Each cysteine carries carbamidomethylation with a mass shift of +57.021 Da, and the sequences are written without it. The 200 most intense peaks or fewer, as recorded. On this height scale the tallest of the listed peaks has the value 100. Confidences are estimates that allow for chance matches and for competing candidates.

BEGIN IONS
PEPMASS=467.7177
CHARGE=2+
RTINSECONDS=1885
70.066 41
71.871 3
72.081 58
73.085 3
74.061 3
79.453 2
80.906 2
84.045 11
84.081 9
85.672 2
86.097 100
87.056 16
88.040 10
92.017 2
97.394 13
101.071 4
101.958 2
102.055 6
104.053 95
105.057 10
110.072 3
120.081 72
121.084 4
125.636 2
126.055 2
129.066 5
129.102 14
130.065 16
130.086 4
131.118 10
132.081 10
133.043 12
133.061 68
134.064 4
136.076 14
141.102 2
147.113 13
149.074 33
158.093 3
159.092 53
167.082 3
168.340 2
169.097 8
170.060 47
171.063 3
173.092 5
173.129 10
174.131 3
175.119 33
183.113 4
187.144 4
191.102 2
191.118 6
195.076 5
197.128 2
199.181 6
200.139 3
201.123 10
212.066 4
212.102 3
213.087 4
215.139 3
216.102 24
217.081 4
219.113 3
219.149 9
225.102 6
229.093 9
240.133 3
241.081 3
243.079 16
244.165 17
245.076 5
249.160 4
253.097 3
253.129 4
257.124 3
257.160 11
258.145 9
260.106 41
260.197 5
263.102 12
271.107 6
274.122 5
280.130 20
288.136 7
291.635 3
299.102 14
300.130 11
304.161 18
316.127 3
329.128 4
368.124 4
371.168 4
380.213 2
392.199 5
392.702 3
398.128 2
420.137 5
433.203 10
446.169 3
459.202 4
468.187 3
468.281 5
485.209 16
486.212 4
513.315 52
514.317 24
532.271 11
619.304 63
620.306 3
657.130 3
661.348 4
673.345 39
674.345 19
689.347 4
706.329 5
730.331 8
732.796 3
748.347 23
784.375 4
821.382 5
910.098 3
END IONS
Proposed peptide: WESVEER
Confidence in the match: 99%
Close rivals: n/a
Modified residues: none
Calculated mass: 933.4192 Da
Precursor error: +1.7 ppm
Bonds covered: 6 of 6
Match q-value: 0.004
Protein's organism: Porites lobata
Precursor neutral mass: 933.421 Da
Peak labels:
mz,ion
72.081,imm(V)
73.085,imm(V) iso1
84.045,imm(E-18)
102.055,imm(E)
158.093,y1-17
159.092,imm(W)
175.119,y1
288.136,a2
304.161,y2
316.127,b2
433.203,y3
459.202,precursor-17^2+
532.271,y4
619.304,y5
620.306,y5 iso1
730.331,y6-18
748.347,y6

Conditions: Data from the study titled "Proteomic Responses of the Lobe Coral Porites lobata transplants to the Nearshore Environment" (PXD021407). The sample derives from Porites lobata. The sample: material: coral fragment; extract: host S9 post-mitochondrial protein fraction, tryptic digest. The protease used was trypsin. MS2 spectra: HCD, acquired on Q Exactive.